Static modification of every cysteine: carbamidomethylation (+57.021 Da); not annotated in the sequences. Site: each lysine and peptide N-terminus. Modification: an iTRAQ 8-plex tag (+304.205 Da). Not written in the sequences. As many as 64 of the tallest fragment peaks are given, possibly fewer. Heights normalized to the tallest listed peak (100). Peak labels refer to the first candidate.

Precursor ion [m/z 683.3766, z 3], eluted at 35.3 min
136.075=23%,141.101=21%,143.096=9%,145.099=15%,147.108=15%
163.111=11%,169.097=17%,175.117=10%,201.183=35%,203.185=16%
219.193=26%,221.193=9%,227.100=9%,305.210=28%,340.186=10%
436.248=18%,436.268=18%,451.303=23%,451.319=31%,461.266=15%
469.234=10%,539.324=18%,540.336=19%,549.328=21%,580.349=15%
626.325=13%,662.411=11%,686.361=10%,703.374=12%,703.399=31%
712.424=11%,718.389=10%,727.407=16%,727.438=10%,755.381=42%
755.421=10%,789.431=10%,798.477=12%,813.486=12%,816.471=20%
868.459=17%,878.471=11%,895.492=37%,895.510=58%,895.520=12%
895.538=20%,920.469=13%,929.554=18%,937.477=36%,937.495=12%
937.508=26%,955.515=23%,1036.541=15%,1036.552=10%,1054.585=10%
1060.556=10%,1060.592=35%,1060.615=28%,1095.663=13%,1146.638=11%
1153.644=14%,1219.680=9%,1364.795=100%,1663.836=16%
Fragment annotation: y_1 +K (451.32); y_2 +E (580.35); y_3 +F (727.44); y_4 +A (798.48); y_5 +P (895.52); b_4 (755.38); b_5 +I (868.46); b_6 +S (955.52); b_7 +V (1054.59); b_8 +V (1153.64); y_10-NH3 2+ (703.40); b_2-H2O (461.27); b_6-H2O (937.50); b_7-H2O (1036.55)
Rank 1: SSFEISVVPAFEK (99%)
Matched intensity: 21%; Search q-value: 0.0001; Measured neutral mass: 2047.108 Da; Residues the ladder does not order: S1-E4

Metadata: Source species: Arachis hypogaea. Experimental condition: run type: fraction series; material: shell; extract: high-pH reversed-phase peptide fraction; itraq channels: mixed treatment conditions. Cleavage enzyme: trypsin. Instrument | TripleTOF 5600.